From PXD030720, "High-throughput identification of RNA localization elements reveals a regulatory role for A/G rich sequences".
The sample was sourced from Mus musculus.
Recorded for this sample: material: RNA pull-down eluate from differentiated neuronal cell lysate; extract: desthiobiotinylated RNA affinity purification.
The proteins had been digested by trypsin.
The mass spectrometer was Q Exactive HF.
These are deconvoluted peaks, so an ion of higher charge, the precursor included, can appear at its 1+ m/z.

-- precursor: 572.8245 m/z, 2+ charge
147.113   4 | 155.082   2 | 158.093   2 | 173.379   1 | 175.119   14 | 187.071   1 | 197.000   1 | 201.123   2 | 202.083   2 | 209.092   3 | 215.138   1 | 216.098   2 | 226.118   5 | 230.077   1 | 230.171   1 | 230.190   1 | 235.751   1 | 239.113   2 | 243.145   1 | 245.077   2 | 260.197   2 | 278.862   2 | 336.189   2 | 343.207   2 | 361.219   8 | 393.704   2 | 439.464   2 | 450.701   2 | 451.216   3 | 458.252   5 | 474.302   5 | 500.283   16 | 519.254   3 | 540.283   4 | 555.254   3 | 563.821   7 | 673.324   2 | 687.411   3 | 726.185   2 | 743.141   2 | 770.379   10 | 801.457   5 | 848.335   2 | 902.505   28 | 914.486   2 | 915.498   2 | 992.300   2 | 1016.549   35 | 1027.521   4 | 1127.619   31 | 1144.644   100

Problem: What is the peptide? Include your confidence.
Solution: KNTNNVISVR
Confidence: 99%
Competing matches: none in contention

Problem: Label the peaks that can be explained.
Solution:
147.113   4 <?> | 155.082   2 <?> | 158.093   2 <y1-NH3> | 173.379   1 <?> | 175.119   14 <y1> | 187.071   1 <?> | 197.000   1 <?> | 201.123   2 <?> | 202.083   2 <?> | 209.092   3 <?> | 215.138   1 <?> | 216.098   2 <?> | 226.118   5 <b2-NH3> | 230.077   1 <?> | 230.171   1 <?> | 230.190   1 <?> | 235.751   1 <?> | 239.113   2 <?> | 243.145   1 <b2> | 245.077   2 <?> | 260.197   2 <?> | 278.862   2 <?> | 336.189   2 <?> | 343.207   2 <y3-H2O> | 361.219   8 <y3> | 393.704   2 <?> | 439.464   2 <?> | 450.701   2 <?> | 451.216   3 <?> | 458.252   5 <?> | 474.302   5 <y4> | 500.283   16 <?> | 519.254   3 <?> | 540.283   4 <?> | 555.254   3 <b5-NH3> | 563.821   7 <prec-H2O^2+> | 673.324   2 <?> | 687.411   3 <y6> | 726.185   2 <?> | 743.141   2 <?> | 770.379   10 <?> | 801.457   5 <y7> | 848.335   2 <?> | 902.505   28 <y8> | 914.486   2 <?> | 915.498   2 <?> | 992.300   2 <?> | 1016.549   35 <y9> | 1027.521   4 <?> | 1127.619   31 <?> | 1144.644   100 <prec>

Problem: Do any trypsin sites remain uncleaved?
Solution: The sequence shows 1: after K1.

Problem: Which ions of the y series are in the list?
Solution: y1, y3, y4, y6, y7, y8 and y9.

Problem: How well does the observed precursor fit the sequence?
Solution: The error is -1.4 ppm relative to the theoretical m/z of 572.8253.